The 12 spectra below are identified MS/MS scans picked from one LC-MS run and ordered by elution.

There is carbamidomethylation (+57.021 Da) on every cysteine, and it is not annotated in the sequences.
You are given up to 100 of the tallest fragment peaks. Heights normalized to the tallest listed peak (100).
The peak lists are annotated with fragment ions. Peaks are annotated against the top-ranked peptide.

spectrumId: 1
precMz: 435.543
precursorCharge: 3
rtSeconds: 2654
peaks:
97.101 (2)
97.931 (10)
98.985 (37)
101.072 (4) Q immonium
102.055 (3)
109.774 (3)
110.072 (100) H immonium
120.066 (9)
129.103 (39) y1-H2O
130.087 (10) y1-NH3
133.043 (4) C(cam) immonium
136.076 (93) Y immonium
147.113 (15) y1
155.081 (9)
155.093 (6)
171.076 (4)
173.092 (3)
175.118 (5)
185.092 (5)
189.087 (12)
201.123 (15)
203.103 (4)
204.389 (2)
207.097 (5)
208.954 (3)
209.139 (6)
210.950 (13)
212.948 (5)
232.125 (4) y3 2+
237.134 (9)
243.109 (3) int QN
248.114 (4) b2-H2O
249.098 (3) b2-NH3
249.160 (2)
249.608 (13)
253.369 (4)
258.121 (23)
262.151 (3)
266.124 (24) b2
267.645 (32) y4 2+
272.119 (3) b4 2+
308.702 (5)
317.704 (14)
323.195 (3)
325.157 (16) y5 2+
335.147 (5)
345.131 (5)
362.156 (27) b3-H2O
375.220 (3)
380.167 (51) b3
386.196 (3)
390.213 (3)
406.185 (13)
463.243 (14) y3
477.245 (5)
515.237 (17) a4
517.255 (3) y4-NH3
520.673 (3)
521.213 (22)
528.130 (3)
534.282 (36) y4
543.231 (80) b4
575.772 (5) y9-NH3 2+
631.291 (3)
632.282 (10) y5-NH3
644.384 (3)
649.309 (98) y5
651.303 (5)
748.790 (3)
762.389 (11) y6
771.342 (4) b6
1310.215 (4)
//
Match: HQNYIDACRK (firm)

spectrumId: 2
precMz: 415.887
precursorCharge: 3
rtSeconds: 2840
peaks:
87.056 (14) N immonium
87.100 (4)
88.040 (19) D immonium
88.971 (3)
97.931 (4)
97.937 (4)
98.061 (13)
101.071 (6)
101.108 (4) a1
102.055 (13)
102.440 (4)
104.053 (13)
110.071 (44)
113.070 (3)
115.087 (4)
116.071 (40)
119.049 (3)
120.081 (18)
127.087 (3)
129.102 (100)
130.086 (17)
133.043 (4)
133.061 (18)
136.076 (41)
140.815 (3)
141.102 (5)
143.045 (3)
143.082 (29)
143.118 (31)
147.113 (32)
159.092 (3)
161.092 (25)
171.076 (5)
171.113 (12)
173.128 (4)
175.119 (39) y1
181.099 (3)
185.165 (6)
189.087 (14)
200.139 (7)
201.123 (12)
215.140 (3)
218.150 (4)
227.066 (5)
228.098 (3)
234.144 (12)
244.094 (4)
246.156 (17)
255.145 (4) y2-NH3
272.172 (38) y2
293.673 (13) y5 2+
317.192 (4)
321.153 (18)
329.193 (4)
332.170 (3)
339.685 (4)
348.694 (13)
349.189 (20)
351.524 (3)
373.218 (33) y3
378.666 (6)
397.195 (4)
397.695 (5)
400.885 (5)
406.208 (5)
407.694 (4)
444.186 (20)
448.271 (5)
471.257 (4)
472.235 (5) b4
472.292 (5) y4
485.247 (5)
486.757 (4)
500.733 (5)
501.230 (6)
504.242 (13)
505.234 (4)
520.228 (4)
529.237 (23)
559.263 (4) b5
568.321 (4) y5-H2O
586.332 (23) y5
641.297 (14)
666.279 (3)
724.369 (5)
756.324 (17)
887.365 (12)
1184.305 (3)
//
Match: KLDDSTNVTPR (firm)

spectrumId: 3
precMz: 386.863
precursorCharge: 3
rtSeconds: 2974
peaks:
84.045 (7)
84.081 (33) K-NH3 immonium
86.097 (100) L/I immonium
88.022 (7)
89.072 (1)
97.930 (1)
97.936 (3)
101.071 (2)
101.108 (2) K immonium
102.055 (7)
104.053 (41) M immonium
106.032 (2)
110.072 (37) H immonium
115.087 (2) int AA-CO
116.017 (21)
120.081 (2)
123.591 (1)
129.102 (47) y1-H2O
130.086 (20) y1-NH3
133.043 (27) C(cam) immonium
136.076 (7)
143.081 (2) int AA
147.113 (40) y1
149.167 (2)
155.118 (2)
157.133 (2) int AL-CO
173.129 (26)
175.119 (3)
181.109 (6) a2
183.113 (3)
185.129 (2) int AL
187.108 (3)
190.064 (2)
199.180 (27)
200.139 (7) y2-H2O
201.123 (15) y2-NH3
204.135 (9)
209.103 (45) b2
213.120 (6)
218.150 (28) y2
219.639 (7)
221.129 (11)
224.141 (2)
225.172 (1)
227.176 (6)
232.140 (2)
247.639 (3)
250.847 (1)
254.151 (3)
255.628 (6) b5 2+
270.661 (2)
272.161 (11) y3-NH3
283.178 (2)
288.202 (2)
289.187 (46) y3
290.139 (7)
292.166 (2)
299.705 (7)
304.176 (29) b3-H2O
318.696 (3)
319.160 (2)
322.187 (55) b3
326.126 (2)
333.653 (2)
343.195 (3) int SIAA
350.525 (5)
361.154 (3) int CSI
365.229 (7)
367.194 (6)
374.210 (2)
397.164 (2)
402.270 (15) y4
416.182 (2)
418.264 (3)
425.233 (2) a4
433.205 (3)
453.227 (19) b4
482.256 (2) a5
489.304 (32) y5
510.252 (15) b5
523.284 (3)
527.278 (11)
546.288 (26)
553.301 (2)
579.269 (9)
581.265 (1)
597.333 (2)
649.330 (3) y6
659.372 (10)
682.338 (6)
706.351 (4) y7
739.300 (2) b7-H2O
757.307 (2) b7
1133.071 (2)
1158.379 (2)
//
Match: HALMGCSIAAK (firm)

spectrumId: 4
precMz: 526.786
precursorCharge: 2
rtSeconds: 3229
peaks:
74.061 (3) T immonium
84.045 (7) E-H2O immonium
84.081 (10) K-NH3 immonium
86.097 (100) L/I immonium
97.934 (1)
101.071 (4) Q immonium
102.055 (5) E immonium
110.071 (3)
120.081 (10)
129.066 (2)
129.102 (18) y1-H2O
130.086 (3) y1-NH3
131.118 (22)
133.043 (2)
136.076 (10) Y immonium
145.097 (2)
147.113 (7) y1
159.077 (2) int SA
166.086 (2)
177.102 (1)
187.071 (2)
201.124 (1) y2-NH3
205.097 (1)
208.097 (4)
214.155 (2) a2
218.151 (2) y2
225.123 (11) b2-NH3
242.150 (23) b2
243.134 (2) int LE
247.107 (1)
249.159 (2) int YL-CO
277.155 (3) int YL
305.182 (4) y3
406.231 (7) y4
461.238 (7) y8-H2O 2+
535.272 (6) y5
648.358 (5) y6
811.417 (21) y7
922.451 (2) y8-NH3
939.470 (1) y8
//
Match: IQYLETSAK (firm)

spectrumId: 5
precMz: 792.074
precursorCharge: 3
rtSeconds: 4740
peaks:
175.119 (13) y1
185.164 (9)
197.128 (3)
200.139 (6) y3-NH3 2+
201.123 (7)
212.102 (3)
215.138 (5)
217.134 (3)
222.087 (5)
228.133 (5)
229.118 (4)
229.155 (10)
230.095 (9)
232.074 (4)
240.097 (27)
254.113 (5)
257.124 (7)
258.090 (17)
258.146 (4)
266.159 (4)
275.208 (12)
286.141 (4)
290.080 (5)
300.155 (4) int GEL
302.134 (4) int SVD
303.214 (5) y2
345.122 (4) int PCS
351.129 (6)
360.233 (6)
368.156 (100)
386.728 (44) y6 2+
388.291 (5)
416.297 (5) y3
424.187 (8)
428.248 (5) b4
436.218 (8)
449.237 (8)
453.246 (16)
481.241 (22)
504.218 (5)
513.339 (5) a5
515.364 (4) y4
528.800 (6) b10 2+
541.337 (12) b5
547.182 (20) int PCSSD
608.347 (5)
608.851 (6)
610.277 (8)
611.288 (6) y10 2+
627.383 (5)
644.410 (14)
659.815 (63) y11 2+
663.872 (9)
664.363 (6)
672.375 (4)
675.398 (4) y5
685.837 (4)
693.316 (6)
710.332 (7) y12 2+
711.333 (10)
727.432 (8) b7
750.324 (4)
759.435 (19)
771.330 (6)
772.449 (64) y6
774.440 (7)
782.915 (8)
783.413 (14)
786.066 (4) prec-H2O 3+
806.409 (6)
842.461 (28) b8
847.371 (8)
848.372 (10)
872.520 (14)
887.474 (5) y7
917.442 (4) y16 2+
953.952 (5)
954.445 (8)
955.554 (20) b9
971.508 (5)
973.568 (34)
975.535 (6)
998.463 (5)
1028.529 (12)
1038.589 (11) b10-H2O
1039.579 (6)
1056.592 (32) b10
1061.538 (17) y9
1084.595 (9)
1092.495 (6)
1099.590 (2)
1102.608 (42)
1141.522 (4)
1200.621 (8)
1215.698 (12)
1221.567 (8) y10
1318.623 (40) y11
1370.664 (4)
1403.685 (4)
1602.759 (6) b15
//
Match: KGELISVDLTPCSSDPCVIKR (firm)

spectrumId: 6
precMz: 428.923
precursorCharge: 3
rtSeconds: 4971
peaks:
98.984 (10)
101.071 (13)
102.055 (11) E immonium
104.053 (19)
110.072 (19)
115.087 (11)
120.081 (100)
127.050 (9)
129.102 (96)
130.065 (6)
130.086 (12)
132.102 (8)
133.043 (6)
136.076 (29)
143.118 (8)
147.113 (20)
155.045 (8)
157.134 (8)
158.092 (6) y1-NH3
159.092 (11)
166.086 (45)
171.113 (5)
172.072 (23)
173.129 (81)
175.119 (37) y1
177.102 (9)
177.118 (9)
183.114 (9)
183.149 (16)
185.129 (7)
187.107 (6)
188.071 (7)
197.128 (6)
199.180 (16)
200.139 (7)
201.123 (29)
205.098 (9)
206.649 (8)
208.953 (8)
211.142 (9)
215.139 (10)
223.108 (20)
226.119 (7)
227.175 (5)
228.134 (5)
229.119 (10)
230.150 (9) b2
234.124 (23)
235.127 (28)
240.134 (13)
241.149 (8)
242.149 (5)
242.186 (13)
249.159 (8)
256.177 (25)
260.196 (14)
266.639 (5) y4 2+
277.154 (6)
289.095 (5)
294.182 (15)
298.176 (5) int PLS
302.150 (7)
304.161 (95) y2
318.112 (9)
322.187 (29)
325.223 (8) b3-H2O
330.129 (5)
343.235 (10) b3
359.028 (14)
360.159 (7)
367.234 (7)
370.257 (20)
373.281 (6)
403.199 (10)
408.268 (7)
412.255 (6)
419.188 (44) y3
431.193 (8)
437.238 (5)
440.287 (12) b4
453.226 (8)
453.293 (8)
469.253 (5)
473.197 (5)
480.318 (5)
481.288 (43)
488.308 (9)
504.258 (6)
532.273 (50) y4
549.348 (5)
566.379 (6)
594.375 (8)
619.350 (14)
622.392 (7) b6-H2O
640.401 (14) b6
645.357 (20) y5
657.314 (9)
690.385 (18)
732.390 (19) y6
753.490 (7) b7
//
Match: TKLPLSLLDER (firm)

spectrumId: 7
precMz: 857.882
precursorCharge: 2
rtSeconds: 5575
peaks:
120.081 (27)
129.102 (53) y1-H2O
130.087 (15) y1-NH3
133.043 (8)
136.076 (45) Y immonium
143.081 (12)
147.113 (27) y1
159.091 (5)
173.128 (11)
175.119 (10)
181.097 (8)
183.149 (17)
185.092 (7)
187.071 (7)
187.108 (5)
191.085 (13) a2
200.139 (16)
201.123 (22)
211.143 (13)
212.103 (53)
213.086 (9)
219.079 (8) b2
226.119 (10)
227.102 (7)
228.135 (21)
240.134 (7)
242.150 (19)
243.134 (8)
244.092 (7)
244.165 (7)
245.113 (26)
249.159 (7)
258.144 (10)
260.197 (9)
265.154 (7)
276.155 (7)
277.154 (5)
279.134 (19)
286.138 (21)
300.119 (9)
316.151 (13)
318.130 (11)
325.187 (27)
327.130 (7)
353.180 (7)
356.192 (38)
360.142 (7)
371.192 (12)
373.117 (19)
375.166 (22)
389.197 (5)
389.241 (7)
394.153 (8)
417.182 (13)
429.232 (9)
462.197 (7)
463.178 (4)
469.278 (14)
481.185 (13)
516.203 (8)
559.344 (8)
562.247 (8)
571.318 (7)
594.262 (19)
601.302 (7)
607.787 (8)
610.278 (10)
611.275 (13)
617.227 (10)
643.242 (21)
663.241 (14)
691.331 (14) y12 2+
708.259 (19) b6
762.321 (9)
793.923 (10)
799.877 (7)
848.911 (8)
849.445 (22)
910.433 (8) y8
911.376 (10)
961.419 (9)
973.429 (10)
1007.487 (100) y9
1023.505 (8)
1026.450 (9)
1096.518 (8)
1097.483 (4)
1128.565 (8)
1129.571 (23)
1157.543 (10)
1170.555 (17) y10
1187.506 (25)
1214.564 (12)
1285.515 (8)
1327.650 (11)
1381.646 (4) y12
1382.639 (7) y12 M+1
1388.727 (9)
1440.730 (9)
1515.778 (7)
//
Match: SMDPNYPSMMTDVVK (good)

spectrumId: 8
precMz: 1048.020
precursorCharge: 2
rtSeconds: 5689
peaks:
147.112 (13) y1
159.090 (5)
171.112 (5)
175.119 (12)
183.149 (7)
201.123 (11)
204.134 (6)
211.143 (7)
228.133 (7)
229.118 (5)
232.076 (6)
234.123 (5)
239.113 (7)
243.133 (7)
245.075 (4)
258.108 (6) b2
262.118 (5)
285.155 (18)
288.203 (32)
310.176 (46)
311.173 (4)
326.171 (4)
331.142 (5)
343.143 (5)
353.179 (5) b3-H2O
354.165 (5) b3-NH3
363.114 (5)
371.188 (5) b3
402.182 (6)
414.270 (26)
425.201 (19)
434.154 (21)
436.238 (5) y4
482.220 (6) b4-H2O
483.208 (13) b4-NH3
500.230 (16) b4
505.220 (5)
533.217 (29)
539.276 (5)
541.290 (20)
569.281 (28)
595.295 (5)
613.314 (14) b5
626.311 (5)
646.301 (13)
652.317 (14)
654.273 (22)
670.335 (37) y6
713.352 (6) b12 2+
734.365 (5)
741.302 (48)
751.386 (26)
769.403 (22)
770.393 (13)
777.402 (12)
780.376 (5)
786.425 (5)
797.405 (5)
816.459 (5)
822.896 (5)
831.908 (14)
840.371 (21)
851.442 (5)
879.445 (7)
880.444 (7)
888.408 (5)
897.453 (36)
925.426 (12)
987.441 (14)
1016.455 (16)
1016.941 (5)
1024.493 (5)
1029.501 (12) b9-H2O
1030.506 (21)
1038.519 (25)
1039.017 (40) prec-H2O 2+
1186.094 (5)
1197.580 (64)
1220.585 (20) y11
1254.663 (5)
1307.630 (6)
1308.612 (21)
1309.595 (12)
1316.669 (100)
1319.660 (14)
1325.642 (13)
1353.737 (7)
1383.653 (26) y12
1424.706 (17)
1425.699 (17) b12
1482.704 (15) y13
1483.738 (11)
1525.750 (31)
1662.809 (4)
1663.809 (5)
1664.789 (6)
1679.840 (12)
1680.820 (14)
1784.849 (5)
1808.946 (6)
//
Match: QELEIVYGDQHISFTTSK (firm)
Likely interfering peptide: GINFHTVQPLFVSGGDDYK (2+), giving 171.112 (b2) | 285.155 (b3) | 310.176 (y2) | 425.201 (y3) | 569.281 (b5) | 654.273 (y6) | 741.302 (y7) | 840.371 (y8) | 897.453 (b8) | 987.441 (y9) | 1197.580 (y11) | 1254.663 (b11) | 1424.706 (y13) | 1525.750 (y14) | 1662.809 (y15) | 1784.849 (b17)

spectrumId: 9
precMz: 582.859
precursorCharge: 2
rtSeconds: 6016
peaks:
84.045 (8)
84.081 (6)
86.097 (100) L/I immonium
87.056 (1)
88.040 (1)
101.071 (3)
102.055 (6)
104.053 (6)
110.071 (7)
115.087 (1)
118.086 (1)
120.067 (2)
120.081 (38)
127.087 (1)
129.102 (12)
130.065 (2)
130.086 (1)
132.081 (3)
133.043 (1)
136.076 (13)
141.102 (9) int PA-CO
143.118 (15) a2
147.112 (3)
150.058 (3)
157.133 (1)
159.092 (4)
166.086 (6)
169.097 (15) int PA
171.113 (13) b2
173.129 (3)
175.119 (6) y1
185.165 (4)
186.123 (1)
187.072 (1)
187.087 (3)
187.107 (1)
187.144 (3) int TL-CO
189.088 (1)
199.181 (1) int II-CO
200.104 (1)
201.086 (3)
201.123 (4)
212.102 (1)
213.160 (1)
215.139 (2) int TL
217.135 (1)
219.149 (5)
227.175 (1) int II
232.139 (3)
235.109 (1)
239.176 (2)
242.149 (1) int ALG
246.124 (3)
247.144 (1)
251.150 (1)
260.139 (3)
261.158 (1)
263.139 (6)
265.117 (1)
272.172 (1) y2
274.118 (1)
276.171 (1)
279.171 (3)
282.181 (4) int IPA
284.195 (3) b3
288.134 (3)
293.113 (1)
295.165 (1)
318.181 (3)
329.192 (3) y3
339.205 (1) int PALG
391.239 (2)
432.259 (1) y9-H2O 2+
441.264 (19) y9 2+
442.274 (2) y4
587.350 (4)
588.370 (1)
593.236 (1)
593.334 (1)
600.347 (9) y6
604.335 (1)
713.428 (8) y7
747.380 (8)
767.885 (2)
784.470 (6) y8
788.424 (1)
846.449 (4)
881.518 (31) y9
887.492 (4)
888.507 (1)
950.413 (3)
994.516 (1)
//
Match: GIIPALGTLGPR (firm)

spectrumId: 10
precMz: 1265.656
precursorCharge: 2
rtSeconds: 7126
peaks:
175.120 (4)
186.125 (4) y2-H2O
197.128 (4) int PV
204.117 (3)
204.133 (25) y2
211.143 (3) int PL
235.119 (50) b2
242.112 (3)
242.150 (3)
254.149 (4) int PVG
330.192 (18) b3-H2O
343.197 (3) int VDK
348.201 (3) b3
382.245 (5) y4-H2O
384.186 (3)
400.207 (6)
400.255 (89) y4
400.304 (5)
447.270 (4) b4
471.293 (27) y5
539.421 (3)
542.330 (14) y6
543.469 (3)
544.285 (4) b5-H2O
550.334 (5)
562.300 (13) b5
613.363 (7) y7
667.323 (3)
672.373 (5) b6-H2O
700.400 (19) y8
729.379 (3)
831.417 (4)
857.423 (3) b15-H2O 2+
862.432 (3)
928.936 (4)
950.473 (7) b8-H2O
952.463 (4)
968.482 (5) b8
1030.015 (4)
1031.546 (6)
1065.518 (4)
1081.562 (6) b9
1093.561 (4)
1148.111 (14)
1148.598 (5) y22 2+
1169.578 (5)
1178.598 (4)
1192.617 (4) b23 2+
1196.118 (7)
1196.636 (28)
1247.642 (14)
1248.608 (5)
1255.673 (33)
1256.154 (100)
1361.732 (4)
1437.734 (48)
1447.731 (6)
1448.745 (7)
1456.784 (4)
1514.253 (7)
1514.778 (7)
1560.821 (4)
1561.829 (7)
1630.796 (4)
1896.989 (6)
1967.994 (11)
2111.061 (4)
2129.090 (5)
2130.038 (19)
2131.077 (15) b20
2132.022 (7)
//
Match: HPLVDKYDLSSLESM[Oxidation]VSAAAPVGK (good)

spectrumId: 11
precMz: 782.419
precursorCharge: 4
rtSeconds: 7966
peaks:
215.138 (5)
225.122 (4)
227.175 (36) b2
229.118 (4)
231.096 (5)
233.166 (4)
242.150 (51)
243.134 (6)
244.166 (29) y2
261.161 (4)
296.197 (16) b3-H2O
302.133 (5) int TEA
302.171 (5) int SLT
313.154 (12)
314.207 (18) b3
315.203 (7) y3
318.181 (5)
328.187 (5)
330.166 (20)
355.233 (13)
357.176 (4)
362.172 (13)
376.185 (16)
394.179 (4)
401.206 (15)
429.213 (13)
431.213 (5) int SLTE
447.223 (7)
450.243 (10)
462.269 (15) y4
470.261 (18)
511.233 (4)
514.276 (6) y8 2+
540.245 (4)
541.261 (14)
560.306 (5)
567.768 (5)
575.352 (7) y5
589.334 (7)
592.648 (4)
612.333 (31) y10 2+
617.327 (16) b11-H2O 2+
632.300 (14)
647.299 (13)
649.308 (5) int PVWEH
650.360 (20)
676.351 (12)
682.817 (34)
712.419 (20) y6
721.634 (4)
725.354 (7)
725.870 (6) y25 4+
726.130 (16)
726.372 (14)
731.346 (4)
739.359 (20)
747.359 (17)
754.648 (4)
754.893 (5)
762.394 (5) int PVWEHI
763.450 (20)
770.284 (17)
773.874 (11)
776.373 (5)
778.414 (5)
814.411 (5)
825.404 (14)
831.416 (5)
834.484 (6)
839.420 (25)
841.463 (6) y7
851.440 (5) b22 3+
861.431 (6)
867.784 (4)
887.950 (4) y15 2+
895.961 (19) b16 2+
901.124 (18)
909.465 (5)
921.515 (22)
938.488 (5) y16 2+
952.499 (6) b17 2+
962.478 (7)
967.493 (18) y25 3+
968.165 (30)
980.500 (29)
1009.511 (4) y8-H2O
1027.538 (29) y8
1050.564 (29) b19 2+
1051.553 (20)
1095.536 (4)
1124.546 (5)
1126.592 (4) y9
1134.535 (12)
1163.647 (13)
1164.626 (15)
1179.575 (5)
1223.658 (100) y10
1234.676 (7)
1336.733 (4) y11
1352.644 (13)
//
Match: LLSLTELCHAITHTEAIPVWEHIFAPK (firm)

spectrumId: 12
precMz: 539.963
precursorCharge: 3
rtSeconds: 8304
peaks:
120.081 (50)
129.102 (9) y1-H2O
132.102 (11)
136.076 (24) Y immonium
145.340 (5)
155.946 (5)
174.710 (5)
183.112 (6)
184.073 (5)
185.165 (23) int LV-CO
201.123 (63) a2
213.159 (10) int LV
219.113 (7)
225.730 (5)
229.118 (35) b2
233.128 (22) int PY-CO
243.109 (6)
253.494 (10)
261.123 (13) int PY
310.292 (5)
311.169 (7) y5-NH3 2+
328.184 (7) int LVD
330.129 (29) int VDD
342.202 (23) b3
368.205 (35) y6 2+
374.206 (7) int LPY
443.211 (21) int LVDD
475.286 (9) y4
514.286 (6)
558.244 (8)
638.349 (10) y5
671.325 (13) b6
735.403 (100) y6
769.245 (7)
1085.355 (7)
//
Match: DLLVDDVLPYLQSK (good)

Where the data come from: In terms of species, the sample is from Nematostella vectensis. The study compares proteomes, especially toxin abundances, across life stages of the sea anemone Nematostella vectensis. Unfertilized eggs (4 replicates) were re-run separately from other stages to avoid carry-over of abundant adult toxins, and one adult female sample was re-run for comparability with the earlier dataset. Protein cleavage by trypsin. Data were collected with HCD fragmentation on Q Exactive.